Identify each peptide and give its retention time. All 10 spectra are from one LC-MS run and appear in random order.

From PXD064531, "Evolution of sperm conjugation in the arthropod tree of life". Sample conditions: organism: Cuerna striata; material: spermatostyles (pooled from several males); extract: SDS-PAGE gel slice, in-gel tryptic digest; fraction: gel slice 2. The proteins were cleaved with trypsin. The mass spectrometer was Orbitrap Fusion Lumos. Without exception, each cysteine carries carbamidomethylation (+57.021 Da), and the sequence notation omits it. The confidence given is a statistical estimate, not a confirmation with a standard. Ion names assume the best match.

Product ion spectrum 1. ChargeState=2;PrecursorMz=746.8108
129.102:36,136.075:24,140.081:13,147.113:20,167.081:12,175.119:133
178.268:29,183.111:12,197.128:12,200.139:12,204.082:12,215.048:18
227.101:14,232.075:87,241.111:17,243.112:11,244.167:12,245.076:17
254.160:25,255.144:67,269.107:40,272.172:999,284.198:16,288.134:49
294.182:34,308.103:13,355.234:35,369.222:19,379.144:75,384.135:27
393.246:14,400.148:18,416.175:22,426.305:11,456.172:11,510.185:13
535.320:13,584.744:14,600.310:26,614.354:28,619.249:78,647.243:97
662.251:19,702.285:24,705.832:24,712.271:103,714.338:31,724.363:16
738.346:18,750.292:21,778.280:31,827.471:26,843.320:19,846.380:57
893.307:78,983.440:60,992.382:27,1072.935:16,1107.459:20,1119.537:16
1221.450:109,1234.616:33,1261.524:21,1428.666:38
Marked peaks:
- 175.119: y1+ +R
- 272.172: y2+ +P
- 600.310: y5+ +VND
- 846.380: y7+ +MD
- 983.440: y8+ +H
- 232.075: b2+ +AC
- 379.144: b3+ +F
- 510.185: b4+ +M
- 647.243: b5+ +H
- 778.280: b6+ +M
- 893.307: b7+ +D
- 992.382: b8+ +V
- 1221.450: b10+ +ND
- 254.160: y2-H2O+
- 255.144: y2-NH3+
- 702.285: y11-H2O++
- 204.082: a2+
- 619.249: a5+
- 750.292: a6+
- 241.111: int. MH-CO
- 269.107: int. MH
- 384.135: int. HMD
- 400.148: int. MHM
- 416.175: int. FMH
Top hit: ACFMHMDVNDPR (near certain)
Elution time: 61.7 minutes

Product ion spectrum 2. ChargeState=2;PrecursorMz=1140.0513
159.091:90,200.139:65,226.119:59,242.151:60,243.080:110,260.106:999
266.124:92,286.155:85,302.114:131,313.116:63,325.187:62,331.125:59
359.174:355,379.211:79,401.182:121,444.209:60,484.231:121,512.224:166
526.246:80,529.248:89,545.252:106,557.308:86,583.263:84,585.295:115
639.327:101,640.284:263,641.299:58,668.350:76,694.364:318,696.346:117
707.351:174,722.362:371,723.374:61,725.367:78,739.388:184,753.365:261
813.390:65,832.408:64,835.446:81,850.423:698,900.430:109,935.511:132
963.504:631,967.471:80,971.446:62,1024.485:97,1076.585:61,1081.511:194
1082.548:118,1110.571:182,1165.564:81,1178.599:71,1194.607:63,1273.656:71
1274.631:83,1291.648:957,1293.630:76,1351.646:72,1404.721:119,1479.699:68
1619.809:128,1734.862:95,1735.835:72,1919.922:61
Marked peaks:
- 707.351: y5+
- 967.471: y7+ +PY
- 1024.485: y8+ +G
- 1081.511: y9+ +G
- 1194.607: y10+ +I
- 1291.648: y11+ +P
- 1404.721: y12+ +L
- 1619.809: y14+ +SQ
- 1734.862: y15+ +D
- 260.106: b2+ +MQ
- 359.174: b3+ +V
- 545.252: b4+ +W
- 1274.631: y11-NH3+
- 694.364: y12-NH3++
- 243.080: b2-NH3+
- 971.446: b8-NH3+
- 242.151: int. QL
- 266.124: int. HQ
- 286.155: int. VW
- 302.114: int. WD
- 313.116: int. DSQ-H2O
- 325.187: int. PIGG
- 331.125: int. DSQ
- 379.211: int. HQI
- 401.182: int. VWD
- 444.209: int. DSQL
- 639.327: int. PYHQI
- 159.091: Imm-W
Top hit: MQVWDSQLPIGGPYHQIFY (near certain)
Elution time: 110.2 minutes

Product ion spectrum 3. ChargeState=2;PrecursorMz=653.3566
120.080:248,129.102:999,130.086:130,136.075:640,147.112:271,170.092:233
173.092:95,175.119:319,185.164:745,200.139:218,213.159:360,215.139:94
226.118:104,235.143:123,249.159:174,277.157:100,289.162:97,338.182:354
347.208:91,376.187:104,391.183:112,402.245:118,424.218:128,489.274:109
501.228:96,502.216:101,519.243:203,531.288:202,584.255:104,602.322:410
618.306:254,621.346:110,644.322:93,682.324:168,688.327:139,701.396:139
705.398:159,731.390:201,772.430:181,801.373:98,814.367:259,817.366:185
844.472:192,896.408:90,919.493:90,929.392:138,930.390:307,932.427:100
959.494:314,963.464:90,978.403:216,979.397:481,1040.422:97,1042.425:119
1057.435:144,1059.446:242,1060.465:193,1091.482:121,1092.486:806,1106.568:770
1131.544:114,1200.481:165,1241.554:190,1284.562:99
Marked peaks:
- 147.112: y1+ +K
- 391.183: y3+ +ED
- 519.243: y4+ +Q
- 618.306: y5+ +V
- 731.390: y6+ +L
- 844.472: y7+ +I
- 959.494: y8+ +D
- 1106.568: y9+ +F
- 200.139: b2+ +AK
- 347.208: b3+ +F
- 129.102: y1-H2O+
- 130.086: y1-NH3+
- 501.228: y4-H2O+
- 502.216: y4-NH3+
- 376.187: int. FDI
- 120.080: Imm-F
Top hit: AKFDILVQEDK (near certain)
Elution time: 65.7 minutes

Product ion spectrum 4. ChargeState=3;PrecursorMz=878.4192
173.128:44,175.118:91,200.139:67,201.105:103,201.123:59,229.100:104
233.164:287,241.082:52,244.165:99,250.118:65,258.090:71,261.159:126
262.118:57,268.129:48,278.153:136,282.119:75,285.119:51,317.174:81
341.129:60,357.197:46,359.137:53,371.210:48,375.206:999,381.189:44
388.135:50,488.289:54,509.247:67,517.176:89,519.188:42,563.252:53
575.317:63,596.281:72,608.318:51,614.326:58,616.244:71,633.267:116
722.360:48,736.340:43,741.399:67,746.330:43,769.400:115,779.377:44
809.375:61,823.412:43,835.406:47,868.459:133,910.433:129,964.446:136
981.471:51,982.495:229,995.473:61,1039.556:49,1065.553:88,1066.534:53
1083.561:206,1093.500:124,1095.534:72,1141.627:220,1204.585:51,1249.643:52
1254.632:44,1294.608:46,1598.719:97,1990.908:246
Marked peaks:
- 278.153: y2+ +MK
- 835.406: y7+
- 964.446: y8+ +E
- 1093.500: y9+ +E
- 261.159: b2+ +LF
- 375.206: b3+ +N
- 488.289: b4+ +I
- 575.317: b5+ +S
- 769.400: b7+ +GH
- 868.459: b8+ +V
- 982.495: b9+ +N
- 1083.561: b10+ +T
- 357.197: b3-H2O+
- 614.326: b6-H2O+
- 1065.553: b10-H2O+
- 1066.534: b10-NH3+
- 233.164: a2+
- 741.399: a7+
- 173.128: int. IS-CO
- 201.105: int. PM-CO
- 201.123: int. IS
- 229.100: int. PM
- 258.090: int. PC
- 262.118: int. FN
- 282.119: int. SGH
- 341.129: int. TPC-H2O
- 359.137: int. TPC
- 381.189: int. SGHV
- 388.135: int. EEE
Top hit: LFNISGHVNTPCTVEEEMSIPMK (near certain)
Elution time: 90.8 minutes

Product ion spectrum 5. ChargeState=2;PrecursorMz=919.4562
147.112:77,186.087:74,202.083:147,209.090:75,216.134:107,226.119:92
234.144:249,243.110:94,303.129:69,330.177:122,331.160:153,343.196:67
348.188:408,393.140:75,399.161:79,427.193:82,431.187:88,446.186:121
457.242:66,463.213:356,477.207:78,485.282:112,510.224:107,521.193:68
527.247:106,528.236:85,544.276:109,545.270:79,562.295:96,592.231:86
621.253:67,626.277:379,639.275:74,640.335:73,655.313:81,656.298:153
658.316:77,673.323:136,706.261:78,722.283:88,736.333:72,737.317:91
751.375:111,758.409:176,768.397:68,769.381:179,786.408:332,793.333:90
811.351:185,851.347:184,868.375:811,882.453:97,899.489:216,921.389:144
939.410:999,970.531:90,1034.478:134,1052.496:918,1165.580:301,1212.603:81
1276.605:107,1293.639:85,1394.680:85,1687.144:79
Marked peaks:
- 147.112: y1+ +K
- 234.144: y2+ +S
- 348.188: y3+ +N
- 463.213: y4+ +D
- 626.277: y5+ +Y
- 811.351: y7+ +GQ
- 868.375: y8+ +G
- 939.410: y9+ +A
- 1052.496: y10+ +I
- 1165.580: y11+ +I
- 1293.639: y12+ +Q
- 1394.680: y13+ +T
- 330.177: b3+ +KNS
- 545.270: b5+ +NT
- 673.323: b6+ +Q
- 786.408: b7+ +I
- 899.489: b8+ +I
- 970.531: b9+ +A
- 216.134: y2-H2O+
- 331.160: y3-NH3+
- 446.186: y4-NH3+
- 736.333: y6-H2O+
- 737.317: y6-NH3+
- 793.333: y7-H2O+
- 851.347: y8-NH3+
- 921.389: y9-H2O+
- 1034.478: y10-H2O+
- 1276.605: y12-NH3+
- 226.119: b2-NH3+
- 427.193: b4-NH3+
- 527.247: b5-H2O+
- 528.236: b5-NH3+
- 655.313: b6-H2O+
- 656.298: b6-NH3+
- 768.397: b7-H2O+
- 769.381: b7-NH3+
- 882.453: b8-NH3+
- 758.409: a7+
- 186.087: int. GQ
- 202.083: int. NS
- 243.110: int. GGQ
- 303.129: int. SNT
- 343.196: int. TQI
- 393.140: int. YDN
- 431.187: int. SNTQ
- 457.242: int. NTQI
- 521.193: int. QYDN
Top hit: KNSNTQIIAGGQYDNSK (near certain)
Elution time: 40.6 minutes

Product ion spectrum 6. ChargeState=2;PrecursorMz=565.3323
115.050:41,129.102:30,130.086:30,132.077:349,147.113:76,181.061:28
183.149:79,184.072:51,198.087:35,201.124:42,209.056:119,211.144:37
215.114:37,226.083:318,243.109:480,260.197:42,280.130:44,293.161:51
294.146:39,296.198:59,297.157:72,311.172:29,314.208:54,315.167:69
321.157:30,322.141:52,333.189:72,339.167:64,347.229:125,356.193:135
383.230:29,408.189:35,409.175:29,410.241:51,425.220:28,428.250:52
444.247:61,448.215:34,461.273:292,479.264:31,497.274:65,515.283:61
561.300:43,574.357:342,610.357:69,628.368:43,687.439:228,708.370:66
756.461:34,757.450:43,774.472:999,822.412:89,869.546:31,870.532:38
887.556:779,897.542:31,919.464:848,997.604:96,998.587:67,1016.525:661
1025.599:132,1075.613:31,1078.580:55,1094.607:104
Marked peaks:
- 147.113: y1+ +K
- 260.197: y2+ +I
- 347.229: y3+ +S
- 461.273: y4+ +N
- 574.357: y5+ +I
- 687.439: y6+ +L
- 774.472: y7+ +S
- 887.556: y8+ +L
- 243.109: b2+ +NQ
- 356.193: b3+ +L
- 129.102: y1-H2O+
- 130.086: y1-NH3+
- 444.247: y4-NH3+
- 756.461: y7-H2O+
- 757.450: y7-NH3+
- 869.546: y8-H2O+
- 870.532: y8-NH3+
- 997.604: y9-H2O+
- 998.587: y9-NH3+
- 226.083: b2-NH3+
- 339.167: b3-NH3+
- 215.114: a2+
- 201.124: int. LS
- 296.198: int. LSL-H2O
- 297.157: int. INS-H2O
- 314.208: int. LSL
- 315.167: int. INS
- 428.250: int. SLIN
Top hit: NQLSLINSIK (near certain)
Further peaks fit a co-eluting peptide: LPPNFLDASR (2+), giving b2+ 211.144, y3+ 333.189, y4+ 448.215, y5+ 561.300, y6+ 708.370, y7+ 822.412, y8+ 919.464
Elution time: 72.2 minutes

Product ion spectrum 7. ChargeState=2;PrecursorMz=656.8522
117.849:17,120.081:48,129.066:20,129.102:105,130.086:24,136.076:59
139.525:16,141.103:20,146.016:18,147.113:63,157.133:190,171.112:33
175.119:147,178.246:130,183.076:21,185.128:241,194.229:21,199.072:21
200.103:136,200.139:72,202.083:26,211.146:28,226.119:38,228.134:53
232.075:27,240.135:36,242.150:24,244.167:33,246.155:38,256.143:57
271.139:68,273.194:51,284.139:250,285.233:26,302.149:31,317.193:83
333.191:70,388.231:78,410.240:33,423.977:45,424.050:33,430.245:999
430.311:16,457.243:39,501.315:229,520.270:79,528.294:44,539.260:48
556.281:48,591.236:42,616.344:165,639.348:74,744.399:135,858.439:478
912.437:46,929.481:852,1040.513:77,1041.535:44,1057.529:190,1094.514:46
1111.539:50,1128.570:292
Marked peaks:
- 175.119: y1+ +R
- 246.155: y2+ +A
- 317.193: y3+ +A
- 388.231: y4+ +A
- 501.315: y5+ +L
- 616.344: y6+ +D
- 744.399: y7+ +Q
- 858.439: y8+ +N
- 929.481: y9+ +A
- 1057.529: y10+ +Q
- 1128.570: y11+ +A
- 185.128: b2+ +AL
- 1040.513: y10-NH3+
- 520.270: y10-H2O++
- 1111.539: y11-NH3+
- 556.281: y11-NH3++
- 157.133: a2+
- 200.103: int. AQ
- 271.139: int. AQA
Top hit: ALAQANQDLAAAR (near certain)
Elution time: 48.5 minutes

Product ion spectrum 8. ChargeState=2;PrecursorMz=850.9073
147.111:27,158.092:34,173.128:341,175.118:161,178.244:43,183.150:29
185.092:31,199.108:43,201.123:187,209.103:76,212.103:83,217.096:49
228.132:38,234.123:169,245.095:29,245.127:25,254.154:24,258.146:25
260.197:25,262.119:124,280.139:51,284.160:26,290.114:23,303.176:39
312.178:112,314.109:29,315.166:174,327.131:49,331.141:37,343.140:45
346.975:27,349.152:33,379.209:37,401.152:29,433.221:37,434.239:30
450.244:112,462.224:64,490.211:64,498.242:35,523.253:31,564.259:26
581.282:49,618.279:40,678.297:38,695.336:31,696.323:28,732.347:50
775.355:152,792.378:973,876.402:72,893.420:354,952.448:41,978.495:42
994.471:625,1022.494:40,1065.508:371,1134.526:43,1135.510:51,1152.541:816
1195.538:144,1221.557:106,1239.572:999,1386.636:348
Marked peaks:
- 175.118: y1+ +R
- 303.176: y2+ +Q
- 450.244: y3+ +F
- 581.282: y4+ +M
- 792.378: y6+ +PN
- 893.420: y7+ +T
- 994.471: y8+ +T
- 1065.508: y9+ +A
- 1152.541: y10+ +S
- 1239.572: y11+ +S
- 1386.636: y12+ +F
- 201.123: b2+ +SL
- 315.166: b3+ +N
- 158.092: y1-NH3+
- 433.221: y3-NH3+
- 564.259: y4-NH3+
- 678.297: y5-NH3+
- 775.355: y6-NH3+
- 876.402: y7-NH3+
- 1134.526: y10-H2O+
- 1135.510: y10-NH3+
- 1221.557: y11-H2O+
- 618.279: b6-H2O+
- 173.128: a2+
- 199.108: int. TP
- 212.103: int. PN
- 228.132: int. LN
- 234.123: int. NF-CO
- 262.119: int. NF
- 343.140: int. PNM
- 490.211: int. PNMF
Top hit: SLNFSSATTPNMFQR (near certain)
Elution time: 81.0 minutes

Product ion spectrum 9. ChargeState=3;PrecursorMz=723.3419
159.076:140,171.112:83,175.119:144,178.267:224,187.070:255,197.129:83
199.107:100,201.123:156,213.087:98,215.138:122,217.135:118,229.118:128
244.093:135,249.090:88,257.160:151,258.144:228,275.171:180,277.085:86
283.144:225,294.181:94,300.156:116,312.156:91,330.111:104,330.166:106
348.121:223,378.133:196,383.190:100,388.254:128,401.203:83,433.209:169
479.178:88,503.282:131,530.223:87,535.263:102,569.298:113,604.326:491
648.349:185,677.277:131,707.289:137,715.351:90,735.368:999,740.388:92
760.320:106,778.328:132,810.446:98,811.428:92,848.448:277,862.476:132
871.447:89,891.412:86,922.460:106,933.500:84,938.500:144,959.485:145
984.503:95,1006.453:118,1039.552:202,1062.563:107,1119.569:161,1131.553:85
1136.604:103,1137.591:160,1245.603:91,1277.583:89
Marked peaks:
- 275.171: y2+ +QK
- 388.254: y3+ +I
- 503.282: y4+ +D
- 604.326: y5+ +T
- 735.368: y6+ +M
- 848.448: y7+ +I
- 1277.583: y11+
- 187.070: b2+ +DA
- 300.156: b3+ +I
- 401.203: b4+ +T
- 677.277: b6+ +M(ox)E
- 778.328: b7+ +T
- 891.412: b8+ +L
- 1006.453: b9+ +D
- 257.160: y2-H2O+
- 258.144: y2-NH3+
- 959.485: y8-NH3+
- 383.190: b4-H2O+
- 530.223: b5-H2O+
- 760.320: b7-H2O+
- 159.076: a2+
- 197.129: int. IT-H2O
- 201.123: int. LD-CO
- 215.138: int. IT
- 229.118: int. LD
- 244.093: int. DQ
- 249.090: int. TM(ox)
- 277.085: int. M(ox)E
- 312.156: int. TLD-H2O
- 330.111: int. MTD-H2O
- 330.166: int. TLD
- 348.121: int. MTD
- 378.133: int. TM(ox)E
- 433.209: int. AITM(ox)
- 479.178: int. TM(ox)ET
Top hit: DAITM(ox)ETLDADQIMTDIQK (near certain)
Elution time: 101.8 minutes

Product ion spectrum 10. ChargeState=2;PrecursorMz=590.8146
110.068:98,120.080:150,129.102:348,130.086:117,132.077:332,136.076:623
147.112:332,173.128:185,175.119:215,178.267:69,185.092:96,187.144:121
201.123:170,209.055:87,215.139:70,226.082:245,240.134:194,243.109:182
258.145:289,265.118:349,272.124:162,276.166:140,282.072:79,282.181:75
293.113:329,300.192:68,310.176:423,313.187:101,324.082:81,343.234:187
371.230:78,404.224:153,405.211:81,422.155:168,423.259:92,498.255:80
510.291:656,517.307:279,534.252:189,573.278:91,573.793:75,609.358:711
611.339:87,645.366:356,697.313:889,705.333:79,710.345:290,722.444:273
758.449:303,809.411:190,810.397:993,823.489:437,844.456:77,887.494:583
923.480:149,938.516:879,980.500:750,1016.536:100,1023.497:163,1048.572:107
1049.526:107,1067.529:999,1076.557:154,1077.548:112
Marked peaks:
- 147.112: y1+ +K
- 310.176: y2+ +Y
- 423.259: y3+ +L
- 510.291: y4+ +S
- 609.358: y5+ +V
- 722.444: y6+ +I
- 823.489: y7+ +T
- 938.516: y8+ +D
- 243.109: b2+ +NQ
- 129.102: y1-H2O+
- 130.086: y1-NH3+
- 1048.572: y9-H2O+
- 226.082: b2-NH3+
- 282.181: int. IVS-H2O
- 300.192: int. IVS
- 136.076: Imm-Y
Top hit: NQDTIVSLYK (near certain)
Elution time: 65.5 minutes